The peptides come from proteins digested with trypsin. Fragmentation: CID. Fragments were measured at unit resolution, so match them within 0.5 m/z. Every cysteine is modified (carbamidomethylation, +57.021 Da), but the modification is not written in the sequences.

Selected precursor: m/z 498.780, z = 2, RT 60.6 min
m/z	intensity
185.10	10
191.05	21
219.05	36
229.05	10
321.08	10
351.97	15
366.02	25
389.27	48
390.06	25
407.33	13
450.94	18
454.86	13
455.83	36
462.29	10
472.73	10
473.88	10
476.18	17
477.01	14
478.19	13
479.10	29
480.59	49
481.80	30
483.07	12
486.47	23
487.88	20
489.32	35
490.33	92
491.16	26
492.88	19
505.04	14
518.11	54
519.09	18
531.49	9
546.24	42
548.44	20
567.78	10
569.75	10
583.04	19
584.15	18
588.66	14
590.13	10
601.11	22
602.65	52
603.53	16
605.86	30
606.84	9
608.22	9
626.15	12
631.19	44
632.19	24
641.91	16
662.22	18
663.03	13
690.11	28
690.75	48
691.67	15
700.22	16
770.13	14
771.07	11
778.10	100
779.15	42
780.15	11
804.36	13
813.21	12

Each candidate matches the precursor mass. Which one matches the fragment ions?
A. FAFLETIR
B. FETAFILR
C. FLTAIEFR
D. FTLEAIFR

A - FAFLETIR.

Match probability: 0.95
Assigned peaks:
ion	m/z
y4	518.11
y5	631.19
b2	219.05
b3	366.02
b4	479.10
b5	608.22
b5-H2O	590.13
a2	191.05
p-H2O++	489.32
y4 iso1	519.09
y5 iso1	632.19